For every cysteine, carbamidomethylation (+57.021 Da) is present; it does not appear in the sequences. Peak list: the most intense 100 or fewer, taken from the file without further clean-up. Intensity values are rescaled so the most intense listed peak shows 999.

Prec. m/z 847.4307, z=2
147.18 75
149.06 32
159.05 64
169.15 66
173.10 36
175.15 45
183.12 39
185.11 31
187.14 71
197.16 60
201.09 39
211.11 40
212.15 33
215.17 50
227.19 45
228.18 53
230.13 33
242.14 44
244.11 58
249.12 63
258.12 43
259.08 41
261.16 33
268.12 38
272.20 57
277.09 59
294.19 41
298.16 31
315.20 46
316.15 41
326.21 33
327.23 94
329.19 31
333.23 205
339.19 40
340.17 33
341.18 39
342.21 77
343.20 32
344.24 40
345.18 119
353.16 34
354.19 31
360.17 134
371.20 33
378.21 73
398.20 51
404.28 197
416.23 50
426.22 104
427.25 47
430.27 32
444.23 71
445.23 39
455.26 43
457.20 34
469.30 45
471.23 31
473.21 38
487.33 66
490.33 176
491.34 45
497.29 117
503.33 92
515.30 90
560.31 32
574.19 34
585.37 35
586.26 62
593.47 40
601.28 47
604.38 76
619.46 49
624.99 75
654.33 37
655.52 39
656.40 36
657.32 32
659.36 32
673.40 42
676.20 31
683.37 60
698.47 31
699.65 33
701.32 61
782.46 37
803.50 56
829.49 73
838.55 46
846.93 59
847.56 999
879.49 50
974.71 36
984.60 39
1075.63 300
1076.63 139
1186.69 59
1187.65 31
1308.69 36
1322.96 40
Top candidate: EFTLQPVEMEPVFK (very strong)
Modifications: none; Theoretical neutral mass: 1692.8433 Da; Intensity explained: 20%; Cleavages seen: 8 of 13; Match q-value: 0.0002; Precursor neutral mass: 1692.847 Da; Order not shown by the fragments: E1-F2, P6-V7, E8-E10, P11-V12
Peak identities:
mz,ion
147.18,y1
249.12,a2
277.09,b2
294.19,y2
360.17,b3-H2O
378.21,b3
473.21,b4-H2O
490.33,y4
491.34,b4
601.28,b5-H2O
698.47,b6-H2O
838.55,prec-H2O²⁺
879.49,y7
1075.63,y9
1076.63,y9 isotope

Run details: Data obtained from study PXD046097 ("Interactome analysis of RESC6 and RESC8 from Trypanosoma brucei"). The sample is from Trypanosoma brucei. Digestion enzyme: trypsin. Recorded with HCD fragmentation (instrument: Orbitrap Fusion Lumos). Fragment masses are of low resolution, good to about 0.5 m/z.